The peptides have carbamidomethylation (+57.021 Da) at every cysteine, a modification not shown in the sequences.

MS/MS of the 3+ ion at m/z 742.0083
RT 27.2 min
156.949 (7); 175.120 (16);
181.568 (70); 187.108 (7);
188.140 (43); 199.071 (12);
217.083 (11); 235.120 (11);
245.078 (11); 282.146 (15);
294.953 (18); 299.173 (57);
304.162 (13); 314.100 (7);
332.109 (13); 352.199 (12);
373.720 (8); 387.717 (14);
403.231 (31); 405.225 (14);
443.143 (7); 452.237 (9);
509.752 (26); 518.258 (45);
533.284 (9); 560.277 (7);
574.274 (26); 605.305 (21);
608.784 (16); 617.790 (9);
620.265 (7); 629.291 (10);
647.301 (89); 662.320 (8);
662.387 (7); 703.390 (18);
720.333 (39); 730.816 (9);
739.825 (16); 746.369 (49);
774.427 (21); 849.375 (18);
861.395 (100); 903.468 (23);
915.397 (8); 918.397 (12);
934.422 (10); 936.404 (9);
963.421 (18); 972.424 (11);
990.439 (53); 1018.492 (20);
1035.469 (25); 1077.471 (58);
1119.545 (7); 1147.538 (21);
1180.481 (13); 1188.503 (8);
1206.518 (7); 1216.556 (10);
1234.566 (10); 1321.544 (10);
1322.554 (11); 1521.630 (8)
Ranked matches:
#1 K[Acetyl]QPHK[Acetyl]AEDESEDVEDVER: 90%
Modified residues: acetylation on K1 and acetylation on K5
Calculated monoisotopic mass: 2222.9927 Da
Intensity explained: 78%
Bond coverage: 15 of 17
From protein: Ubiquitin-conjugating enzyme E2-34 kDa (CDC34, P14682)
Protein positions: 273-290
Taxon: Saccharomyces cerevisiae
Measured neutral mass: 2223.003 Da
Fragment matches:
175.120	y1
199.071	internal ES-H2O
217.083	internal ES
235.120	internal PH
245.078	internal ED
282.146	b2-NH3
299.173	b2
304.162	y2
314.100	internal DES-H2O
332.109	internal DES
352.199	b5++
387.717	b6++
403.231	y3
405.225	internal PHK[Acetyl]
452.237	b7++
509.752	b8++
518.258	y4
533.284	b4
574.274	b9++
605.305	internal PHK[Acetyl]AE
608.784	b10-H2O++
617.790	b10++
629.291	y5-H2O
647.301	y5
703.390	b5
720.333	internal PHK[Acetyl]AED
730.816	b12-H2O++
739.825	b12++
746.369	y6
774.427	b6
861.395	y7
903.468	b7
963.421	y16++
972.424	y8-H2O
990.439	y8
1018.492	b8
1077.471	y9
1119.545	a9
1147.538	b9
1188.503	y10-H2O
1206.518	y10
1216.556	b10-H2O
1234.566	b10
1321.544	y11
1322.554	y11 isotope
1521.630	y13

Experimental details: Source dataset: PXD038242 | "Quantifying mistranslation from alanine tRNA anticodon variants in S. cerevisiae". organism=Saccharomyces cerevisiae. Sample details: material: cells; medium: medium lacking leucine and uracil. Proteins were proteolysed with trypsin. The spectra come from Orbitrap Eclipse, and fragmentation was by HCD.